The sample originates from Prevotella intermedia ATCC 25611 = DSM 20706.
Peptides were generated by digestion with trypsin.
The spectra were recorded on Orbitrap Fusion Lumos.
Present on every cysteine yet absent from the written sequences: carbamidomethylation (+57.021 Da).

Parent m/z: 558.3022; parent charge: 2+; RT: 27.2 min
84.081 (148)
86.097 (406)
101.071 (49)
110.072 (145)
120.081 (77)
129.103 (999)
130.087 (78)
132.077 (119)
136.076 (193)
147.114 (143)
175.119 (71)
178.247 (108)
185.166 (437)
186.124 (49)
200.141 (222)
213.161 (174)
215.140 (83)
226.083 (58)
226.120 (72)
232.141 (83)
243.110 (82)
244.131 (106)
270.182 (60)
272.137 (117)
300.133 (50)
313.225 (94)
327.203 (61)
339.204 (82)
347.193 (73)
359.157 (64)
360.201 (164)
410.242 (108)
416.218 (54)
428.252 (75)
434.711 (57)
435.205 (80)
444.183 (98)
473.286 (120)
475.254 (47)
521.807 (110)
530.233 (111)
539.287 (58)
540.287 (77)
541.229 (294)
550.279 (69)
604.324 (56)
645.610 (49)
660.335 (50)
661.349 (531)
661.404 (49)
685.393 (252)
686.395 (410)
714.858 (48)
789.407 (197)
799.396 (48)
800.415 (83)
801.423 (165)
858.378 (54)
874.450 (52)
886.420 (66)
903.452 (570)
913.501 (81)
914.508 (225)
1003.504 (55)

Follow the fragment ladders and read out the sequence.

Taking the precursor at m/z 558.3022 with its charge of 2+, we get a neutral mass of 1114.590 Da.

Take water plus a proton (19.018) as the start and read the y series from the C-terminus:
y1 175.119: +156.101 = R
y2 232.141: +57.022 = G
y3 360.201: +128.060 = Q
y4 473.286: +113.085 = L/I
y5 604.324: +131.038 = M
y6 661.349: +57.025 = G
y7 789.407: +128.058 = Q
y8 903.452: +114.045 = N
Difference between MH+ and the last y ion: 212.15 = tentatively L/I + V, order unknown

The b series goes from the N-terminus, and its starting value is a proton (1.007):
b2 213.161: +212.154 = tentatively L/I + V, order unknown
b3 327.203: +114.042 = N

Together the steps give <gap 212.154>NQGMLQGR, with each open stretch written as its mass. Read L as L or I.

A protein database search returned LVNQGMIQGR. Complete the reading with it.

212.154 = LV (calculated 212.152)
Total: 1114.592 Da calculated, 1114.590 Da from the precursor.

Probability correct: 99%
Peak annotations:
175.119	y1
232.141	y2
360.201	y3
473.286	y4
604.324	y5
661.349	y6
789.407	y7
903.452	y8
213.161	b2
327.203	b3
886.420	y8-NH3
185.166	a2
300.133	NQG internal
86.097	imm(L/I)
101.071	imm(Q)